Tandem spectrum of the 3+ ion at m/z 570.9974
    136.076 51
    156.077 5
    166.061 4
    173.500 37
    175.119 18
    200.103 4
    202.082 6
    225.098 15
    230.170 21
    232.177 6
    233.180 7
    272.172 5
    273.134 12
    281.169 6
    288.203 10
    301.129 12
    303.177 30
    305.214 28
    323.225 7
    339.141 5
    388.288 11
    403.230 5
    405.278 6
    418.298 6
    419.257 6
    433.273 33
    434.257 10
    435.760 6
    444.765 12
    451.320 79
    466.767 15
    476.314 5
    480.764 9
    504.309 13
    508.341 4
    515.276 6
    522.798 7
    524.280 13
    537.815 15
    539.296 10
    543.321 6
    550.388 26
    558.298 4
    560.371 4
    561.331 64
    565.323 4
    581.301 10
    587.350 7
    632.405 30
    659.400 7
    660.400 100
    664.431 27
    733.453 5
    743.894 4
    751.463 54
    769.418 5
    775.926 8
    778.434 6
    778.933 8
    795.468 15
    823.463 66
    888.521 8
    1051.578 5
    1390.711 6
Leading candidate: [TMTpro]-QAGVYHSNVK[TMTpro] - 0.99
Elemental formula: C64[13C]14H125N17[15N]4O21
Calculated mass: 1709.9710 Da
Error: -0.4 ppm
Share of listed intensity explained: 71%
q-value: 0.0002
Protein match: 5'-nucleotidase (Nt5c3a, A6K120)
Location: 211-220
Organism: Rattus norvegicus
Precursor neutral mass: 1709.970 Da
Explained peaks:
    136.076 51 (immonium Y)
    156.077 5 (unassigned)
    166.061 4 (unassigned)
    173.500 37 (unassigned)
    175.119 18 (unassigned)
    200.103 4 (unassigned)
    202.082 6 (internal SN)
    225.098 15 (internal HS)
    230.170 21 (unassigned)
    232.177 6 (unassigned)
    233.180 7 (unassigned)
    272.172 5 (unassigned)
    273.134 12 (internal YH-CO)
    281.169 6 (unassigned)
    288.203 10 (unassigned)
    301.129 12 (internal YH)
    303.177 30 (unassigned)
    305.214 28 (whole tag)
    323.225 7 (unassigned)
    339.141 5 (internal HSN)
    388.288 11 (unassigned)
    403.230 5 (y8+++)
    405.278 6 (a1)
    418.298 6 (unassigned)
    419.257 6 (unassigned)
    433.273 33 (b1)
    434.257 10 (unassigned)
    435.760 6 (y5-H2O++)
    444.765 12 (y5++)
    451.320 79 (y1)
    466.767 15 (unassigned)
    476.314 5 (a2)
    480.764 9 (b6++)
    504.309 13 (b2)
    508.341 4 (unassigned)
    515.276 6 (b7-H2O++)
    522.798 7 (unassigned)
    524.280 13 (b7++)
    537.815 15 (unassigned)
    539.296 10 (unassigned)
    543.321 6 (b3-H2O)
    550.388 26 (y2)
    558.298 4 (unassigned)
    560.371 4 (unassigned)
    561.331 64 (b3)
    565.323 4 (parent-NH3+++)
    581.301 10 (b8++)
    587.350 7 (unassigned)
    632.405 30 (a4)
    659.400 7 (unassigned)
    660.400 100 (b4)
    664.431 27 (y3)
    733.453 5 (y4-H2O)
    743.894 4 (unassigned)
    751.463 54 (y4)
    769.418 5 (unassigned)
    775.926 8 (unassigned)
    778.434 6 (unassigned)
    778.933 8 (unassigned)
    795.468 15 (a5)
    823.463 66 (b5)
    888.521 8 (y5)
    1051.578 5 (y6)
    1390.711 6 (unassigned)

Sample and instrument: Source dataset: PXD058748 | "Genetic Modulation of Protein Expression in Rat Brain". Sample: Rattus norvegicus. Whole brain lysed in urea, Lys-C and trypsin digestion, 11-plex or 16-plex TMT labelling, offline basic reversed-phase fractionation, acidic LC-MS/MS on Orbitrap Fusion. Experimental condition: material: whole brain. The protein sample was treated with trypsin for digestion. Spectra were recorded on Orbitrap Fusion using HCD fragmentation.